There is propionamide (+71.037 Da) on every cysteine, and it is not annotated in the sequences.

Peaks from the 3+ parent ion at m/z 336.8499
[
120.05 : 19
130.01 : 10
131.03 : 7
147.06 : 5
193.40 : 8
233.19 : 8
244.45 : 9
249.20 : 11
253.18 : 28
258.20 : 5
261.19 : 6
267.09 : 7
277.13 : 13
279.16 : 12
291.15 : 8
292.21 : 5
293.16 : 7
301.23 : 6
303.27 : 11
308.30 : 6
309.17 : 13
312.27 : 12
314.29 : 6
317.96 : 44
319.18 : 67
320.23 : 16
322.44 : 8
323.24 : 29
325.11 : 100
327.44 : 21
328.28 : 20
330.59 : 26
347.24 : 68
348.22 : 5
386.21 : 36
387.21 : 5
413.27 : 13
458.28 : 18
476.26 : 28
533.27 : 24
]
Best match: KEQFESLK
Est. probability: 99%
Next best: none in contention
Molecular formula: C45H73N11O15
Calculated mass: 1007.5288 Da
Mass error: -0.9 ppm
Share of listed intensity explained: 29%
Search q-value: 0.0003
Taxon: Clostridioides difficile
Fragment ions:
120.05 F immonium
130.01 y1-NH3 or b2²⁺
147.06 y1
258.20 b2
267.09 b4²⁺
312.27 y5²⁺
347.24 y3
386.21 b3
387.21 b3 iso1
476.26 y4
533.27 b4

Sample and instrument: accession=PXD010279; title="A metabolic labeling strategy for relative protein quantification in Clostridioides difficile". Species of origin: Clostridioides difficile 630. The study establishes 15N metabolic labeling for relative protein quantification in Clostridioides difficile 630Δerm. Cytosolic proteomes of cells grown in complex medium (BHI) and two minimal media (CDMM, CDCM), harvested in late exponential and early stationary phase in biological triplicates, were spiked with a 15N-labelled heavy standard and compared with label-free quantification (NSAF, LFQ). The digest was prepared with trypsin. Recorded with CID fragmentation (instrument: LTQ Orbitrap Velos). Fragment masses are of low resolution, good to about 0.5 m/z.